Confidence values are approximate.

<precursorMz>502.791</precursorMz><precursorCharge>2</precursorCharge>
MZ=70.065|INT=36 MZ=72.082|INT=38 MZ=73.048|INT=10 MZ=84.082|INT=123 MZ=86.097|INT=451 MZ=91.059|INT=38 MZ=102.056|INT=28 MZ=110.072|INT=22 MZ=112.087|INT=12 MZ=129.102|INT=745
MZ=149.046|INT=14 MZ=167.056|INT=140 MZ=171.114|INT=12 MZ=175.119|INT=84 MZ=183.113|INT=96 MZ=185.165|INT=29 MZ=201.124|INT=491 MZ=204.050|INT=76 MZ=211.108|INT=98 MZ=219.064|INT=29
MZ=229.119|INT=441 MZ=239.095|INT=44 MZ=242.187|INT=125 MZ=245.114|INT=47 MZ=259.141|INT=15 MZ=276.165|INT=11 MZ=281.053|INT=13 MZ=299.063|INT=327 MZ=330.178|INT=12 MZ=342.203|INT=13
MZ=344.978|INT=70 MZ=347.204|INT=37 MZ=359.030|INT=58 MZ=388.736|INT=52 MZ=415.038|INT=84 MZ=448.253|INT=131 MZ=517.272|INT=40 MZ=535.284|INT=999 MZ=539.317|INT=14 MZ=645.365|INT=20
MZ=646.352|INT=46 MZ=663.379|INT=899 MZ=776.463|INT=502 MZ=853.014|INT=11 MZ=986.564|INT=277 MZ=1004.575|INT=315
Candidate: EVIKSTATR
Confidence in the match: high
Mods: none
Molecular formula: C42H77N13O15
Calculated monoisotopic mass: 1003.5662 Da
Explained intensity: 70%
Backbone bonds with an ion: 7 of 8
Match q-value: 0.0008
Protein match: Thyroid receptor-interacting protein 11 (TRIP11, Q15643)
Residues: 453-461
Precursor neutral mass: 1003.567 Da
Peaks accounted for: 535.284 (y5), 663.379 (y6), 776.463 (y7), 201.124 (a2), 86.097 (imm. L/I), 229.119 (b2), 1004.575 (parent), 448.253 (y4), 242.187 (internal-IK), 84.082 (imm. K-17), 211.108 (b2-18), 175.119 (y1), 388.736 (y7^2), 646.352 (y6-17), 517.272 (y5-18), 72.082 (imm. V), 347.204 (y3), 102.056 (a1), 645.365 (y6-18), 259.141 (y2-17), 539.317 (b5-18), 342.203 (b3), 330.178 (y3-17), 112.087 (imm. R-17), 276.165 (y2)

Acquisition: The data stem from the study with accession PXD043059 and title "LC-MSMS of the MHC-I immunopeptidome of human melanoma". The biological material was derived from Homo sapiens. Recorded for this sample: extract: MHC class I immunoprecipitated peptides. A protease was not used on the sample before the peptides were measured. The data come from orbitrap.